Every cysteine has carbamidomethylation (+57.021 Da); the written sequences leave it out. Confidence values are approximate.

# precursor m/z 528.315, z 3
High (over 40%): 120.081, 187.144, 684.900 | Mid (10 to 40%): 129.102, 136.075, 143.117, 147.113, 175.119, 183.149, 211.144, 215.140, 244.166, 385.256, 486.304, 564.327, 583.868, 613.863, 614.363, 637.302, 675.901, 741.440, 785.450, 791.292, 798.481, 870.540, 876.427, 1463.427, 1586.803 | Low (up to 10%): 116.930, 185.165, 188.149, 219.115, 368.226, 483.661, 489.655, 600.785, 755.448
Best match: TLSDRIVLAQTPIR
ID confidence: 0.99
Elemental formula: C69H123N21O21
Explained intensity: 58%
Assigned peaks:
  175.119 y1
  183.149 PI-CO internal
  187.144 a2
  188.149 a2 isotope
  211.144 PI internal
  215.140 b2
  368.226 y3-NH3
  385.256 y3
  486.304 y4
  583.868 y10 2+
  614.363 y5
  675.901 y12-H2O 2+
  684.900 y12 2+
  741.440 y13 2+
  785.450 b7
  798.481 y7

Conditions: Digestion: trypsin. The instrument was Q Exactive, and the fragmentation method was HCD.